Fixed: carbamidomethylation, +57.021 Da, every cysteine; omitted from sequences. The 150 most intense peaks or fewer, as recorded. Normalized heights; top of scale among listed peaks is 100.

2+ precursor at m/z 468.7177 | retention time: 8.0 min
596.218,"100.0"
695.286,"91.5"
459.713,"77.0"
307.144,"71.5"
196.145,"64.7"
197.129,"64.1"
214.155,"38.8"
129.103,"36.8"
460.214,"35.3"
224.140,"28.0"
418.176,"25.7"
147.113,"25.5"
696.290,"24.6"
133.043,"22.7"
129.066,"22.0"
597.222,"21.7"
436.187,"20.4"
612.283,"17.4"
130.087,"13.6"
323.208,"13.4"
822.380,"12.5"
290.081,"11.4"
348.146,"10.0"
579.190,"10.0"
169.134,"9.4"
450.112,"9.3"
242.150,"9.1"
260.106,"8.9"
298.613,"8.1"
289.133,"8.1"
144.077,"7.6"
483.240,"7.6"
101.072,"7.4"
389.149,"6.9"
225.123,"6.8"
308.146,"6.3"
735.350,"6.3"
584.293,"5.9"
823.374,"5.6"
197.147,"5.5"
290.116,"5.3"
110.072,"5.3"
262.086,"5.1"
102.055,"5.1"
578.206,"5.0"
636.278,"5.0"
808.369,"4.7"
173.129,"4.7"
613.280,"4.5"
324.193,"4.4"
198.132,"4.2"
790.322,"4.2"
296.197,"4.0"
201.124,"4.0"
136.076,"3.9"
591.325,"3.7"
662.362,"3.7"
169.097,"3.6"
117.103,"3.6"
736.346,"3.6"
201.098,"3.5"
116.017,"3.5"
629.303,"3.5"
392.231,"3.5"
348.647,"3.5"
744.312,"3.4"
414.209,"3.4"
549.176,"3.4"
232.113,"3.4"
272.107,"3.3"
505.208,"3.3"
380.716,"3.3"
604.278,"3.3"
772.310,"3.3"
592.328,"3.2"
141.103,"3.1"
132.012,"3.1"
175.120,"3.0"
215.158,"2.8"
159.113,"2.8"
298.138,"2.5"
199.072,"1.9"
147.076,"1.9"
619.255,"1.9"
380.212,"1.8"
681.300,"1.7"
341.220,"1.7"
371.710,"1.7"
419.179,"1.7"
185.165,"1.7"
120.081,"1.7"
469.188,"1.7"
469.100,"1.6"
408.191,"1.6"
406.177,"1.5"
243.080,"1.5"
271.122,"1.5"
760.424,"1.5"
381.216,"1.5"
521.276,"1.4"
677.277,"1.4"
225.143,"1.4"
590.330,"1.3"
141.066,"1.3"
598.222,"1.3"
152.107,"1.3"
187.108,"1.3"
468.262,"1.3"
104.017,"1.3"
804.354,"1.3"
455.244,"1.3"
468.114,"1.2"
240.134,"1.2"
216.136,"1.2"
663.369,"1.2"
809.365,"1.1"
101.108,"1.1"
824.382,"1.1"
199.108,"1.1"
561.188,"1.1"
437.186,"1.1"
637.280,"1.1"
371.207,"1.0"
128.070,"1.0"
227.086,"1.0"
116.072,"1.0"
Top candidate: QIVCECK
Probability: 99%
Modified residues: only the fixed ones
Elemental formula: C37H65N11O13S2
Calculated mass: 935.4205 Da
Matched intensity: 70%
Protein match: Merozoite surface protein 8 (PF3D7_0502400, Q8I476)
Position in protein: 557-563
Observed mass: 935.421 Da
Residues whose order the peaks leave open: none
Ions assigned: y1 at 147.113; y2 at 307.144; y3 at 436.187; y4 at 596.218; y4 2+ at 298.613; y5 at 695.286; y5 2+ at 348.146; y6 at 808.369; b2 at 242.150; b3 at 341.220; b6 at 790.322; y1-H2O at 129.103; y1-NH3 at 130.087; y2-H2O at 289.133; y2-NH3 at 290.116; y3-H2O at 418.176; y4-H2O at 578.206; y4-NH3 at 579.190; y5-H2O at 677.277; b2-H2O at 224.140; b2-NH3 at 225.123; b3-H2O at 323.208; b3-NH3 at 324.193; b4-H2O at 483.240; b5-H2O at 612.283; b6-H2O at 772.310; a1 at 101.072; a2 at 214.155; p-H2O 2+ at 459.713; internal VC-CO at 232.113; internal VC at 260.106; internal CE-CO at 262.086; internal CE at 290.081; internal VCE at 389.149; internal CEC at 450.112; Imm-K at 101.108; Imm-E at 102.055; Imm-C(cam) at 133.043; a2 M+1 at 215.158; b2-H2O M+1 at 225.143; y2 M+1 at 308.146; y5 2+ M+1 at 348.647; y3-H2O M+1 at 419.179; y3 M+1 at 437.186; p-H2O 2+ M+1 at 460.214; y4 M+1 at 597.222; y4 M+2 at 598.222; y5 M+1 at 696.290; y6 M+1 at 809.365

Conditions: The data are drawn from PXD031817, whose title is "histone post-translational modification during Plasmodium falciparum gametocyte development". The biological source of the sample is Plasmodium falciparum 3D7. Peptides were generated by digestion with trypsin. The data come from Q Exactive Plus.